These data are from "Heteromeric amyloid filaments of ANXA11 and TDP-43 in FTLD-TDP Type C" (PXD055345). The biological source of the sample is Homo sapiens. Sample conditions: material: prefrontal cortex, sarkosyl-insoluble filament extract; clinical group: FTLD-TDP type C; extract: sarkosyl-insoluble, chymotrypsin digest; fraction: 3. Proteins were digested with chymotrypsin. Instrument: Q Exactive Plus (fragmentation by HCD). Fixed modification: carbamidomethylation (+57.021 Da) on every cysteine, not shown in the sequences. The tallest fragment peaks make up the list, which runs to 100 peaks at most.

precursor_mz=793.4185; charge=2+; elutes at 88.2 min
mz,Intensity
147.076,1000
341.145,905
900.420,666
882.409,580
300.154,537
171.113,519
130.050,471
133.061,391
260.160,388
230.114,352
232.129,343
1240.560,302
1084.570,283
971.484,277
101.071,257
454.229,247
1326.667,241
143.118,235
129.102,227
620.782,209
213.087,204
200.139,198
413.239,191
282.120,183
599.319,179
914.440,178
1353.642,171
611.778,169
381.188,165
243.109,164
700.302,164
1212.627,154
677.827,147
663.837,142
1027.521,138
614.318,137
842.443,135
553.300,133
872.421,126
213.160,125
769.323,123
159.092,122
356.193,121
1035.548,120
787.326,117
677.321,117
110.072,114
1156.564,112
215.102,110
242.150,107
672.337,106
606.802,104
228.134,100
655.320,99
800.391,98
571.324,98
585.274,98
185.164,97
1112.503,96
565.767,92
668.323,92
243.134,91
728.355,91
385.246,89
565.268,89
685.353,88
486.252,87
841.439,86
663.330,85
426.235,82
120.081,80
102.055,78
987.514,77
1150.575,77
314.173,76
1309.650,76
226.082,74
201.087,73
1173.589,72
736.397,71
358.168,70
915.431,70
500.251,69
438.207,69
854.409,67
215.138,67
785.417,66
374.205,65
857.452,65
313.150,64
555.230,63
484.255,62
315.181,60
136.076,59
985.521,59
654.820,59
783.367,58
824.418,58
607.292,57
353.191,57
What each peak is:
m/z 101.071: imm. Q
m/z 102.055: imm. E
m/z 130.050: y1-NH3
m/z 143.118: a2
m/z 147.076: y1
m/z 159.092: imm. W
m/z 171.113: b2
m/z 242.150: y2-H2O
m/z 243.134: y2-NH3
m/z 260.160: y2
m/z 300.154: b3
m/z 314.173: internal-AEL
m/z 356.193: y3-H2O
m/z 374.205: y3
m/z 385.246: a4
m/z 413.239: b4
m/z 484.255: y4-H2O
m/z 500.251: internal-AELW
m/z 571.324: a5
m/z 599.319: b5
m/z 655.320: b11-NH3²⁺
m/z 663.837: b11²⁺
m/z 842.443: b7
m/z 971.484: b8
m/z 987.514: y8
m/z 1084.570: b9
m/z 1156.564: y9-NH3
m/z 1173.589: y9
m/z 1212.627: b10
m/z 1309.650: b11-NH3
m/z 1326.667: b11
Possible peptides: {"VAELWKDEIQNIQ": "confident"}
Mods: none | Calculated monoisotopic mass: 1584.8148 Da | Precursor mass error: +4.8 ppm | Intensity explained: 38% | Bonds covered: 10 of 12 | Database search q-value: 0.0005 | Stretches of unproven order: V1-A2, K6-D7